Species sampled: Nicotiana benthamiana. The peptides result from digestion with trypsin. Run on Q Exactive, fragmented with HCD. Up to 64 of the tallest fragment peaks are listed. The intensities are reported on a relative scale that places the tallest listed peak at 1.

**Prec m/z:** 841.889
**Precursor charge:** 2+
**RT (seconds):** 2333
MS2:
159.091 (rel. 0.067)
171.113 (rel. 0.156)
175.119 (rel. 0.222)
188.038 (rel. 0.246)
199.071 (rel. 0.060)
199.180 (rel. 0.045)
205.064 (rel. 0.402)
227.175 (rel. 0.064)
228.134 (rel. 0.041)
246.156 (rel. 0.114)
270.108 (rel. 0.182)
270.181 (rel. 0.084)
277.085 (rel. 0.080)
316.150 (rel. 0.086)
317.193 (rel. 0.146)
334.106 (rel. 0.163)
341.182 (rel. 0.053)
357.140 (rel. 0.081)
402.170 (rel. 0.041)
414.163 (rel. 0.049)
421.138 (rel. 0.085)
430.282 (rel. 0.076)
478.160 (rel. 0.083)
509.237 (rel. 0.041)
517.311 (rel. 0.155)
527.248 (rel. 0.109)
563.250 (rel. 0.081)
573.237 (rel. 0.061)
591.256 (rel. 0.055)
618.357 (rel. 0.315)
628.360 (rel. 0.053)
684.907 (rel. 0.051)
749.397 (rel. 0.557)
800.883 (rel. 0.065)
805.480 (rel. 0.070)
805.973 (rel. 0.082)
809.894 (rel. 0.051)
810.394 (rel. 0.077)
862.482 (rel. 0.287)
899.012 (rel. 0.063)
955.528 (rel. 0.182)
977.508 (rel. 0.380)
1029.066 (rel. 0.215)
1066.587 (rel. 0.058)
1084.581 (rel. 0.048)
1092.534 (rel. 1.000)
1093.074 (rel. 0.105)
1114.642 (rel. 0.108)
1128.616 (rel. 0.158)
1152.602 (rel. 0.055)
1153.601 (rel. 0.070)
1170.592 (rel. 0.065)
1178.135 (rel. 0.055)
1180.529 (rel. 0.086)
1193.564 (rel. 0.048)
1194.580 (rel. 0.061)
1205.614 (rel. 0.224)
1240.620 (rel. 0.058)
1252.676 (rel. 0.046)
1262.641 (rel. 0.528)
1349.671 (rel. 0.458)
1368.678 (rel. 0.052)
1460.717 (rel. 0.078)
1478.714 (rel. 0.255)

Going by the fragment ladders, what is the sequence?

With a charge of 2+, the precursor at m/z 841.889 amounts to 1681.763 Da as a neutral molecule.

y series, C-terminal end first, starting from the mass of water plus a proton (19.018):
y1 175.119: +156.101 = R
y2 246.156: +71.037 = A
y3 317.193: +71.037 = A
y4 430.282: +113.089 = L/I
y5 517.311: +87.029 = S
y6 618.357: +101.046 = T
y7 749.397: +131.040 = M
y8 862.482: +113.085 = L/I
y9 977.508: +115.026 = D
y10 1092.534: +115.026 = D
y11 1205.614: +113.080 = L/I
y12 1262.641: +57.027 = G
y13 1349.671: +87.030 = S
y14 1478.714: +129.043 = E
Last y ion to whole peptide (MH+): 204.06 = a gap, perhaps G + M(+15.99)

b ions read from the N-terminal end; the starting point is a proton (1.007):
b2 205.064: +204.057 = a gap, perhaps G + M(+15.99)
b3 334.106: +129.042 = E
b4 421.138: +87.032 = S
b5 478.160: +57.022 = G

These steps get as far as <gap 204.057>ESGLDDLMTSLAAR, leaving the gaps open. L stands for leucine or isoleucine, which have the same mass.

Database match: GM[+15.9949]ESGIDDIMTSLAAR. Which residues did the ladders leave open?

204.057: GM[+15.9949], 204.057 by calculation
The peptide's calculated mass is 1681.765 Da.

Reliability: 0.99
Explained peaks: 1092.534: y10; 749.397: y7; 1262.641: y12; 1349.671: y13; 205.064: b2; 977.508: y9; 618.357: y6; 862.482: y8; 1478.714: y14; 1205.614: y11; 175.119: y1; 270.108: b3-CH4SO; 334.106: b3; 171.113: int(GI); 517.311: y5; 317.193: y3; 246.156: y2; 527.248: b6-CH4SO; 421.138: b4; 478.160: b5; 357.140: b4-CH4SO; 277.085: int(M[+15.9949]E); 1460.717: y14-H2O; 810.394: p-CH4SO++ M+1; 430.282: y4; 573.237: b6-H2O; 809.894: p-CH4SO++; 414.163: b5-CH4SO